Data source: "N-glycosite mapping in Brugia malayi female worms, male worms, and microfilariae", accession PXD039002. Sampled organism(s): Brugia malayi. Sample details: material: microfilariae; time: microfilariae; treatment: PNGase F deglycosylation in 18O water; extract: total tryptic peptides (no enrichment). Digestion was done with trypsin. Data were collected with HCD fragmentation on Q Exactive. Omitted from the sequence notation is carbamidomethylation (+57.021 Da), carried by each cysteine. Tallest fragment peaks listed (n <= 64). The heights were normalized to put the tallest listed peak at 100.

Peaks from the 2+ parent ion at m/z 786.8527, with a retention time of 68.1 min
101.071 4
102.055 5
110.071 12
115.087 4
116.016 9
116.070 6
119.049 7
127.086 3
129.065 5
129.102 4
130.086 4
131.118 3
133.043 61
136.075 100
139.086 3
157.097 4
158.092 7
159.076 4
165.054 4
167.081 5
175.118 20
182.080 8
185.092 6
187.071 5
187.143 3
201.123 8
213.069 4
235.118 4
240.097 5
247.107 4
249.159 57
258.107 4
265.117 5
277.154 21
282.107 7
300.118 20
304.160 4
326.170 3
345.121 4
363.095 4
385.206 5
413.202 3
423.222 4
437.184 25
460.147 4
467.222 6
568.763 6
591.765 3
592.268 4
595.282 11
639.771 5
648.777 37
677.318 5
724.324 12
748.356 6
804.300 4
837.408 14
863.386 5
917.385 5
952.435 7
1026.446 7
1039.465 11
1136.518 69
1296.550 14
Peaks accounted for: imm(Y) at 136.08 | y9 at 1136.52 | imm(C(cam)) at 133.04 | a2 at 249.16 | y10^2 at 648.78 | b3 at 437.18 | b2 at 277.15 | y1 at 175.12 | int(PSD) at 300.12 | y6 at 837.41 | y10 at 1296.55 | y5 at 724.32 | y8 at 1039.47 | y4 at 595.28 | y7 at 952.44 | int(PSD-H2O) at 282.11 | y1-NH3 at 158.09 | y9^2 at 568.76 | int(PS) at 185.09 | y3 at 467.22 | imm(E) at 102.06 | int(EQ-H2O) at 240.10 | y10-H2O^2 at 639.77 | int(PS-H2O) at 167.08 | int(CPSD) at 460.15 | y2 at 304.16 | int(PS-CO) at 157.10 | int(EQ) at 258.11 | int(CPS) at 345.12 | imm(Q) at 101.07 | int(PSDI) at 413.20
Possible peptides:
  YLCPSDIEQYER (prob. 99%)
Chemical formula: C68H101N17O24S | Theoretical neutral mass: 1571.6926 Da | Matched intensity: 77% | Cleavages seen: 10 of 11 | Protein's organism: Brugia malayi | Precursor neutral mass: 1571.691 Da | Order taken from the database: Y1-L2